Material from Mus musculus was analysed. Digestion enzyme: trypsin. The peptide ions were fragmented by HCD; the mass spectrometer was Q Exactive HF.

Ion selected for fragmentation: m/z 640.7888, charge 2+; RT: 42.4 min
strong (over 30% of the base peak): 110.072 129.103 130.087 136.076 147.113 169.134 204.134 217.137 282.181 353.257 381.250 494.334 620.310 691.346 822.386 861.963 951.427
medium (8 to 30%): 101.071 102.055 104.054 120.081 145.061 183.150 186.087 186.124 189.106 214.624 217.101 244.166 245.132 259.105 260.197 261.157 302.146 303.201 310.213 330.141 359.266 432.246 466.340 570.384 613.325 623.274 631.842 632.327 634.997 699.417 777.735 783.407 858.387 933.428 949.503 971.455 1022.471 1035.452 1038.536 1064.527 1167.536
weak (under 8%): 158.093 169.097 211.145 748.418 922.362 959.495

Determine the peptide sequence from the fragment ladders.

The precursor is at m/z 640.7888, its charge is 2+, and its neutral mass is 1279.563 Da.

y ions read from the C-terminal end; the starting point is water plus a proton (19.018):
y1 147.113: +128.095 = K
y2 204.134: +57.021 = G
y3 303.201: +99.067 = V
y4 432.246: +129.045 = E
y6 620.310: +188.064 = a gap that fits G + M, or S + T (order open)
y7 691.346: +71.036 = A
y8 822.386: +131.040 = M
y9 951.427: +129.041 = E
y10 1022.471: +71.044 = A
From the end of the y ladder to the whole peptide (MH+): 258.10 = possibly E + E

From the N-terminus, the b series, with one proton (1.007) as its origin:
b2 145.061: +144.054 = a gap that fits G + S (order open)
b3 259.105: +114.044 = N
b4 330.141: +71.036 = A

Sequence with mass gaps: {144.054}NAEMA{188.064}EVGK.

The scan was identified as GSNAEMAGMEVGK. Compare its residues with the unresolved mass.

Gap 144.054 -> GS (144.053)
Gap 188.064 -> GM (188.062)
Calculated mass 1279.554 Da; observed 1279.563 Da.

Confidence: 0.90
Assigned peaks: [(822.386, "y8"), (129.103, "y1-H2O"), (691.346, "y7"), (147.113, "y1"), (951.427, "y9"), (620.310, "y6"), (204.134, "y2"), (130.087, "y1-NH3"), (1022.471, "y10"), (259.105, "b3"), (330.141, "b4"), (303.201, "y3"), (102.055, "E immonium"), (432.246, "y4"), (302.146, "y6-NH3++"), (933.428, "y9-H2O"), (145.061, "b2"), (104.054, "M immonium"), (186.124, "y2-H2O")]